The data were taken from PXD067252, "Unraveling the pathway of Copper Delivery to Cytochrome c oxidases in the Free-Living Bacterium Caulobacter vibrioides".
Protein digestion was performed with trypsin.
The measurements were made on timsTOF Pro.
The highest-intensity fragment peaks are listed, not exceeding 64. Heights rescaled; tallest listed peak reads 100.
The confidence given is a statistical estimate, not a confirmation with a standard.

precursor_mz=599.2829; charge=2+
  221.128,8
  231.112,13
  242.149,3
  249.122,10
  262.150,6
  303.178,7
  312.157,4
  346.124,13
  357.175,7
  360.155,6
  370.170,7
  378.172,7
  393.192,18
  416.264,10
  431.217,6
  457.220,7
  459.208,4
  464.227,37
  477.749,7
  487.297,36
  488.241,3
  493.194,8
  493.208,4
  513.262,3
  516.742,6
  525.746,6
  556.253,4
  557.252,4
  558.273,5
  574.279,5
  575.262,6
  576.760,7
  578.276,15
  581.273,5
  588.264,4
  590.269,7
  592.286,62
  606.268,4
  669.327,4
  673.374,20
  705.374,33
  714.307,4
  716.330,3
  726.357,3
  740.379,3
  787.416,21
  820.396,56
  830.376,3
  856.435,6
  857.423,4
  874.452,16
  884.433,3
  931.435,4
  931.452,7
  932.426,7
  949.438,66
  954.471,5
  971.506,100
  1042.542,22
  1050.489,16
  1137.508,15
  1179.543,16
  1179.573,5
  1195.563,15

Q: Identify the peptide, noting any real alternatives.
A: FTEDLQAMSR [0.99]

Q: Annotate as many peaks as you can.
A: 949.438 y8, 592.286 y5, 820.396 y7, 464.227 y4, 705.374 y6, 393.192 y3, 1050.489 y9, 578.276 a5, 231.112 b2-H2O, 346.124 int. TED, 249.122 b2, 221.128 a2, 493.194 b4, 590.269 parent-H2O 2+, 357.175 int. DLQ, 262.150 y2, 525.746 y9 2+, 575.262 y5-NH3, 360.155 b3-H2O, 516.742 y9-H2O 2+, 574.279 y5-H2O, 588.264 b5-H2O, 459.208 int. TEDL, 931.435 y8-H2O, 606.268 b5, 242.149 int. LQ, 716.330 b6-H2O

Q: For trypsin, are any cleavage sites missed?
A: No missed cleavages.